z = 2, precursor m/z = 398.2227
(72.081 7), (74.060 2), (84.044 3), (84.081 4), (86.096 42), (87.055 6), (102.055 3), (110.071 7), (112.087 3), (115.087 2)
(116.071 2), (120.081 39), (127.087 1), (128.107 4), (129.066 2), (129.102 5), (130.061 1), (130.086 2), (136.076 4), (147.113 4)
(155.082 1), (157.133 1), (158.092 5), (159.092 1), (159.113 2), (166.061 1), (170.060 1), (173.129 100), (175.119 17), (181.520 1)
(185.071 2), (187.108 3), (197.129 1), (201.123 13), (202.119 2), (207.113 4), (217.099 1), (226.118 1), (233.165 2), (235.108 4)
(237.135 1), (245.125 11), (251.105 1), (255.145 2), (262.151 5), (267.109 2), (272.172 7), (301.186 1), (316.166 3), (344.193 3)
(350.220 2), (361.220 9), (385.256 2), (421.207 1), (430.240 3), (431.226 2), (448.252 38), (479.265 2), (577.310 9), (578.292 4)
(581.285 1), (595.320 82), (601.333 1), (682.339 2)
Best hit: SLFSVSR
Estimated confidence: almost certain
PTMs: none
Formula: C35H58N10O11
Monoisotopic mass: 794.4287 Da
Error: +2.8 ppm
Intensity explained: 81%
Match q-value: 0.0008
Species: Toxoplasma gondii
Order not fixed by the main ion series: S1-L2
Peaks accounted for: 175.119 y1; 262.151 y2; 361.220 y3; 448.252 y4; 595.320 y5; 201.123 b2; 158.092 y1-NH3; 245.125 y2-NH3; 344.193 y3-NH3; 430.240 y4-H2O; 431.226 y4-NH3; 577.310 y5-H2O; 578.292 y5-NH3; 173.129 a2; 159.113 int(SV-CO); 187.108 int(SV); 207.113 int(FS-CO); 217.099 int(FS-H2O); 235.108 int(FS); 421.207 int(FSVS); 72.081 imm V; 86.096 imm L/I; 112.087 imm R-NH3; 120.081 imm F

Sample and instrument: Sample source (organism): Toxoplasma gondii ME49. Protease: trypsin. The instrument was Orbitrap Eclipse.